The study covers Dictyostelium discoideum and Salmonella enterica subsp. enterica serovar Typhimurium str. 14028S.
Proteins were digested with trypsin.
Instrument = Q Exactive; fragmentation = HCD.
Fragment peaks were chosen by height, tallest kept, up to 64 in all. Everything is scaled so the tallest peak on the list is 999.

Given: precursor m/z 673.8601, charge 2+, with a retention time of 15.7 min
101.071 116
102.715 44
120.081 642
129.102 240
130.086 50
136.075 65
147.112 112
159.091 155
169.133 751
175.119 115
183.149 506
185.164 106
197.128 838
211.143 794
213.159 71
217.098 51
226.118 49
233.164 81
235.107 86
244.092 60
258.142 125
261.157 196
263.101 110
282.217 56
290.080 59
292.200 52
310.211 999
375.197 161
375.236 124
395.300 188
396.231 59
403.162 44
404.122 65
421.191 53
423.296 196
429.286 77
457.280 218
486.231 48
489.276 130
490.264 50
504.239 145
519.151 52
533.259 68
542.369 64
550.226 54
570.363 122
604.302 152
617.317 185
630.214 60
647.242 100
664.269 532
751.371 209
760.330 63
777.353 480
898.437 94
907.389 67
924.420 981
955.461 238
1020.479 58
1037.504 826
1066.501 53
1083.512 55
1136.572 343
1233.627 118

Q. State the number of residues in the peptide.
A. Number of residues: 11.

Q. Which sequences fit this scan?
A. LPVIFIC[+57.0215]ENNK (99%)

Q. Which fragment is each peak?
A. imm F 120.081; y1-H2O+ 129.102; y1-NH3+ 130.086; y1+ 147.112; PV-CO internal 169.133; a2+ 183.149; VI-CO internal 185.164; PV internal 197.128; b2+ 211.143; VI internal 213.159; EN internal 244.092; y2+ 261.157; a3+ 282.217; C[+57.0215]E internal 290.080; b3-H2O+ 292.200; b3+ 310.211; y3+ 375.197; a4+ 395.300; IC[+57.0215]E internal 403.162; C[+57.0215]EN internal 404.122; FIC[+57.0215] internal 421.191; b4+ 423.296; PVIF internal 457.280; y4-H2O+ 486.231; y4+ 504.239; a5+ 542.369; b5+ 570.363; y10++ 617.317; y5-NH3+ 647.242; y5+ 664.269; y6-NH3+ 760.330; y6+ 777.353; y7-NH3+ 907.389; y7+ 924.420; y8-NH3+ 1020.479; y8+ 1037.504; y9+ 1136.572; y10+ 1233.627

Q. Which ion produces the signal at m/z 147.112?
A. For m/z 147.112, the assignment is y1+: the last residue (K), charge 1+.

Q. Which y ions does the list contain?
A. y1, y2, y3, y4, y5, y6, y7, y8, y9 and y10.

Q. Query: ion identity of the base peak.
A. At m/z 310.211 the ion is b3+, which denotes the first 3 residues (LPV), charge 1+.

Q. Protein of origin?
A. Pyruvate dehydrogenase E1 component subunit alpha, mitochondrial (pdhA, Q54C70, Dictyostelium discoideum), residues 207 to 217.